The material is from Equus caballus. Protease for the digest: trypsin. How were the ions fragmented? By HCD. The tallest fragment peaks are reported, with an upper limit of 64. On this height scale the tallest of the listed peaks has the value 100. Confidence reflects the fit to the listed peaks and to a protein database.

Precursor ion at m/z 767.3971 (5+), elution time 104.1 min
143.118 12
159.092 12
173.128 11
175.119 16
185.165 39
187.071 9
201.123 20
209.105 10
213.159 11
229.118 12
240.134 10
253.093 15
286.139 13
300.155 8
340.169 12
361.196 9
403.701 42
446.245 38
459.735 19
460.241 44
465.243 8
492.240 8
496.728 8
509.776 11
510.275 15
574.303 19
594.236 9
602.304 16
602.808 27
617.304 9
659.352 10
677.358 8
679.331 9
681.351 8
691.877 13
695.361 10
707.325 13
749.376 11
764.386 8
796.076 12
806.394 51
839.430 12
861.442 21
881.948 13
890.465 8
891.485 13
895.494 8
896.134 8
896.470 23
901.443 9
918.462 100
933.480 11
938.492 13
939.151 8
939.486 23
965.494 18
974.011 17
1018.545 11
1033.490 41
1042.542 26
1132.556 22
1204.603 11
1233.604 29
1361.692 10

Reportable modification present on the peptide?
No modification to report.

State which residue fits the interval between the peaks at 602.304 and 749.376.
The separation is 147.072, consistent with phenylalanine (F) at residue mass 147.068.

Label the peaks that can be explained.
159.092 -> imm W | 173.128 -> TV-CO internal | 175.119 -> y1 | 185.165 -> a2 | 187.071 -> EG internal | 201.123 -> TV internal | 209.105 -> HA internal | 213.159 -> b2 | 229.118 -> VE internal | 253.093 -> HD internal | 286.139 -> VEG internal | 300.155 -> EGL internal | 361.196 -> y2 | 403.701 -> b7^2+ | 459.735 -> y8^2+ | 460.241 -> b8^2+ | 465.243 -> b4 | 492.240 -> y3 | 509.776 -> b9^2+ | 574.303 -> b10^2+ | 602.304 -> b5 | 602.808 -> b11^2+ | 617.304 -> y11^2+ | 659.352 -> b12^2+ | 677.358 -> y5 | 681.351 -> y12^2+ | 695.361 -> y19^3+ | 749.376 -> b6 | 764.386 -> y6 | 806.394 -> b7 | 839.430 -> y23^3+ | 861.442 -> y7 | 881.948 -> y16^2+ | 896.134 -> y25^3+ | 896.470 -> y25^3+ iso1 | 901.443 -> y8-NH3 | 918.462 -> y8 | 938.492 -> y17^2+ | 939.151 -> y26^3+ | 939.486 -> y26^3+ iso1 | 965.494 -> y18-NH3^2+ | 974.011 -> y18^2+ | 1018.545 -> b9 | 1033.490 -> y9 | 1042.542 -> y19^2+ | 1132.556 -> y10 | 1204.603 -> b11 | 1233.604 -> y11 | 1361.692 -> y12

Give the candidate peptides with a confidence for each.
1. VIHDHFGIVEGLMTTVHAITATQKTVDGPSGKMWR (prob. 0.99)

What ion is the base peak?
m/z 918.462 is identified as y8, representing the last 8 residues (GPSGKMWR), charge 1+.

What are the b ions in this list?
b2, b4, b5, b6, b7, b8, b9, b10, b11 and b12.

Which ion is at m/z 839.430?
m/z: 839.430 | Ion: y23^3+ | Description: the last 23 residues (MTTVHAITATQKTVDGPSGKMWR), charge 3+